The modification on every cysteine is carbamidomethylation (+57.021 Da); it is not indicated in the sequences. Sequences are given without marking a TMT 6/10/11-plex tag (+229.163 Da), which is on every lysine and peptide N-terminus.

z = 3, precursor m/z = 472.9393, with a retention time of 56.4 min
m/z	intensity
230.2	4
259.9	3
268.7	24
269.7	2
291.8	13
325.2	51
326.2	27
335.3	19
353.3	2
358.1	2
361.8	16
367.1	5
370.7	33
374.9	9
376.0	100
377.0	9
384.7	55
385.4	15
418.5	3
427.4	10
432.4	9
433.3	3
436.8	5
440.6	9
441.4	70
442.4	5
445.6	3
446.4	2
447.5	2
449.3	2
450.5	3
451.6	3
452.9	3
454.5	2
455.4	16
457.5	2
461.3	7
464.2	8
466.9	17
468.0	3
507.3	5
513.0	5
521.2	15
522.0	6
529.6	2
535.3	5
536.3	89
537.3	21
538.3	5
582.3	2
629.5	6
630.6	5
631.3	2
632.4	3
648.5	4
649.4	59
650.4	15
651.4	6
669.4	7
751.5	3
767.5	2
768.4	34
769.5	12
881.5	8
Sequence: HTNSVICK
P(correct): 0.99
Mods: only the fixed ones
Monoisotopic mass: 1415.7961 Da
Precursor mass error: +0.0 ppm
Share of listed intensity explained: 69%
Backbone bonds with an ion: 5 of 7
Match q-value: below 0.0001
Observed mass: 1415.796 Da
Fragment assignments: 376.0 -> y(1) or b(5)-H2O^2, 536.3 -> y(2), 441.4 -> b(6)^2, 649.4 -> y(3), 384.7 -> b(5)^2, 325.2 -> y(3)^2, 768.4 -> b(5), 268.7 -> y(2)^2, 537.3 -> y(2) iso1, 335.3 -> b(4)^2, 650.4 -> y(3) iso1, 521.2 -> b(7)^2, 291.8 -> b(3)^2, 769.5 -> b(5) iso1, 432.4 -> b(6)-H2O^2, 374.9 -> y(4)^2, 881.5 -> b(6), 669.4 -> b(4), 418.5 -> y(5)^2, 582.3 -> b(3), 631.3 -> y(3)-H2O

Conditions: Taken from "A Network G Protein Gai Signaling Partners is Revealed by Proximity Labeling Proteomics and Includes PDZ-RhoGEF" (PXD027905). This one is from Homo sapiens. Protease: trypsin. MS2 spectra: CID, acquired on Orbitrap Fusion. MS2 resolution: low (0.5 m/z tolerance).